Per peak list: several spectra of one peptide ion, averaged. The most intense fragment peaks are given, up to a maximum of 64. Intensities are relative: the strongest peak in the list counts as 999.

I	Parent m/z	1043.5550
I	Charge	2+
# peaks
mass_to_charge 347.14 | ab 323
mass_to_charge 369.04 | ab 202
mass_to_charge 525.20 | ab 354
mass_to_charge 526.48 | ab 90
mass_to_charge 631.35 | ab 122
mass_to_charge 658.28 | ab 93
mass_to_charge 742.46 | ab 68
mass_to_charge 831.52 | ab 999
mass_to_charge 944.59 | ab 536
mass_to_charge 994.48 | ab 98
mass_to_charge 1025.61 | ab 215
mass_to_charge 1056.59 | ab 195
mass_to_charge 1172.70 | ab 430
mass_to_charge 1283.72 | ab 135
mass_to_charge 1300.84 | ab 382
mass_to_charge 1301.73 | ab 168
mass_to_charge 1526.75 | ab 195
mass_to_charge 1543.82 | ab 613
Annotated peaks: 347.14: y3 +LSK, 831.52: y8, 944.59: y9 +L, 1172.70: y11 +DL, 1300.84: y12 +Q, 1543.82: y14 +NE, 742.46: y7-H2O, 1283.72: y12-NH3, 525.20: b6-H2O, 1526.75: y14-NH3 or a15, 1301.73: y12 iso1
Peptide call: SALGTLNEQDLLALN[Deamidated]NALSK
Confidence: toss-up
Runners-up: SALGTLNEQDLLALNN[Deamidated]ALSK (toss-up)
These differ only in where the modification sits.

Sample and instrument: The specimen is from Escherichia coli. The spectra were recorded with HCD fragmentation. Fragments were measured at unit resolution, so match them within 0.5 m/z.